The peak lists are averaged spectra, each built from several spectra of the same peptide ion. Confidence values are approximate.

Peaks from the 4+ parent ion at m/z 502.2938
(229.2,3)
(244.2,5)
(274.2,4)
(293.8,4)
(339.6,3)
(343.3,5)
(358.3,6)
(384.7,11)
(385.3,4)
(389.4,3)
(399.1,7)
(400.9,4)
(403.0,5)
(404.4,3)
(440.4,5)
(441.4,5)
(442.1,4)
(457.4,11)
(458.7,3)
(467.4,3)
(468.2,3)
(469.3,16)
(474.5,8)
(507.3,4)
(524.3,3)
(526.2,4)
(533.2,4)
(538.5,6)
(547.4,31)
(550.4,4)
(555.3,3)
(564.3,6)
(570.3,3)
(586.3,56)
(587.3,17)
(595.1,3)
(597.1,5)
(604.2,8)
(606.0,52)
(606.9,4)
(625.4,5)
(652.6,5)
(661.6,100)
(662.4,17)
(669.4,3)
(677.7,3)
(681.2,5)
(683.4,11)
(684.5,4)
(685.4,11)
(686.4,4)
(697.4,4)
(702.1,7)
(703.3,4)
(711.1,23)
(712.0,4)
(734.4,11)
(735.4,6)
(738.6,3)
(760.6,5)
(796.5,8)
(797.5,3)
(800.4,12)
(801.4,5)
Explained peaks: 244.2 is y2 +PK, 358.3 is y3 +N, 586.3 is y5 +VE, 685.4 is y6 +V, 800.4 is y7 +D, 457.4 is y8(2+) +L, 606.0 is y11(2+) +PTV, 570.3 is b6, 683.4 is b7 +L, 796.5 is b8 +L, 547.4 is b11(2+) +PTV, 604.2 is b12(2+) +L, 661.6 is b13(2+) +D, 711.1 is b14(2+) +V, 469.3 is y4-H2O, 587.3 is y5 13C, 684.5 is b7 13C, 686.4 is y6 13C, 797.5 is b8 13C, 801.4 is y7 13C
Best hit: LKDGVGLLPTVLDVVENPK
Estimated probability: 0.99
Competing matches: none in contention
Mods: none; Intensity explained: 64%; Bonds covered: 9 of 18; Protein's organism: Escherichia coli

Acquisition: Species: Escherichia coli. Fragmentation used: CID. MS2 resolution: low (0.5 m/z tolerance).